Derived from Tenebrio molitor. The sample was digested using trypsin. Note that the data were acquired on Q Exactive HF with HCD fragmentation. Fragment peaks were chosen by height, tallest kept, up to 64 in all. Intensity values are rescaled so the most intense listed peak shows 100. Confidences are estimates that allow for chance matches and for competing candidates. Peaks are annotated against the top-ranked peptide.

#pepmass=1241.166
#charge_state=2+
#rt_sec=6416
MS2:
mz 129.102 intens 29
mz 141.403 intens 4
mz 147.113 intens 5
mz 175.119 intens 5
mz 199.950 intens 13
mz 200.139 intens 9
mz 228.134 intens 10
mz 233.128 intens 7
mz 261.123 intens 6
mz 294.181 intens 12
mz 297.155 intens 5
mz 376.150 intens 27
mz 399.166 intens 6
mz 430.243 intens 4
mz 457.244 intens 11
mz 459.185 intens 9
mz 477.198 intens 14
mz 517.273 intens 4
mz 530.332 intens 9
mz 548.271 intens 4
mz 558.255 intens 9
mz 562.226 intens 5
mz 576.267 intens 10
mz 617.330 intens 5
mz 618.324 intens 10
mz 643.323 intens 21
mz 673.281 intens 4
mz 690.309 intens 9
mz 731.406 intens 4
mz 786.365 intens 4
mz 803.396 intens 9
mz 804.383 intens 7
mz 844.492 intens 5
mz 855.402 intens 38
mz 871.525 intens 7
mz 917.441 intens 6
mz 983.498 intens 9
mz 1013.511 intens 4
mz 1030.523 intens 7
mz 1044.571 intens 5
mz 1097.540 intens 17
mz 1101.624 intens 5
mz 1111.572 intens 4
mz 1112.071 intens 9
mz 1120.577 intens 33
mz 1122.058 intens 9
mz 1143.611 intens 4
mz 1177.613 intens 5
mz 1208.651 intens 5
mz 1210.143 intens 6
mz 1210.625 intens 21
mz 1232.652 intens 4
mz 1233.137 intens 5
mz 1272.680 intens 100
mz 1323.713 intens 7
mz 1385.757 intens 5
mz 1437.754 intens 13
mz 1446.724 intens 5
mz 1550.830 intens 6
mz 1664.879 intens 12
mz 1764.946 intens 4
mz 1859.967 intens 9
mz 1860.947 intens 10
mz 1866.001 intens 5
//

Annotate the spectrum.
y1-H2O 129.102
y1 147.113
y2 294.181
int(PYD) 376.150
int(PDW) 399.166
y3 457.244
int(PYDT) 477.198
int(PDWY) 562.226
int(PYDTV) 576.267
b5 617.330
y4 643.323
int(PYDTVN) 690.309
y6 855.402
y7 983.498
b9 1044.571
y8 1097.540
y18-H2O^2+ 1111.572
y18-H2O^2+ isotope 1112.071
y18^2+ 1120.577
y9 1210.625
p-NH3^2+ 1232.652
y10 1323.713
y11 1437.754
y12 1550.830
y13 1664.879

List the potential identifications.
KIPYDTVNLNLINKPDWYFK (99%)